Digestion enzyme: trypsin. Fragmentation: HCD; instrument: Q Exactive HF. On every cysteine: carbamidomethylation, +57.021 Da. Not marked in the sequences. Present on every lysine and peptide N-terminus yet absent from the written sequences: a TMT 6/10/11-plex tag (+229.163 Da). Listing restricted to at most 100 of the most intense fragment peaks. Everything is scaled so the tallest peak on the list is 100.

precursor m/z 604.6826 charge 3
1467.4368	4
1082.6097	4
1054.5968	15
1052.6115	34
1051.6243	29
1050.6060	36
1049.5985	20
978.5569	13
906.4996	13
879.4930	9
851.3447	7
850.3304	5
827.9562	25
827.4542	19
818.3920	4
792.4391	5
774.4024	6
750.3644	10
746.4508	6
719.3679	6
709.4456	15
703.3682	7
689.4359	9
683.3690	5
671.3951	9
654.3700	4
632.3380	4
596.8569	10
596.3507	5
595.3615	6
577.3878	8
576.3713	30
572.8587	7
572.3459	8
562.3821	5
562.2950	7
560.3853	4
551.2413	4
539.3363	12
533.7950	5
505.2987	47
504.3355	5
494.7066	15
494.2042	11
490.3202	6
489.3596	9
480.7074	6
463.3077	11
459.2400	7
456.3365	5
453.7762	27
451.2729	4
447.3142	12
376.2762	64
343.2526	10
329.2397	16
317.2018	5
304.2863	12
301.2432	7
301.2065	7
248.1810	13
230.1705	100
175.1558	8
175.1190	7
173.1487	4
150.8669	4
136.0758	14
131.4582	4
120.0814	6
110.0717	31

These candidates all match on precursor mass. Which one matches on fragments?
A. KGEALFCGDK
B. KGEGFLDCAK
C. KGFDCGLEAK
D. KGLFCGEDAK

Choose C, KGFDCGLEAK. The counts of b and y ions that match are 1 for A, 3 for B, 9 for C and 3 for D.

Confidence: secure
What each peak is:
m/z 120.0814: immonium F
m/z 230.1705: whole tag
m/z 376.2762: y1
m/z 447.3142: y2
m/z 453.7762: b4(2+)
m/z 533.7950: b5(2+)
m/z 562.2950: b6(2+)
m/z 683.3690: b8(2+)
m/z 689.4359: y4
m/z 746.4508: y5
m/z 906.4996: y6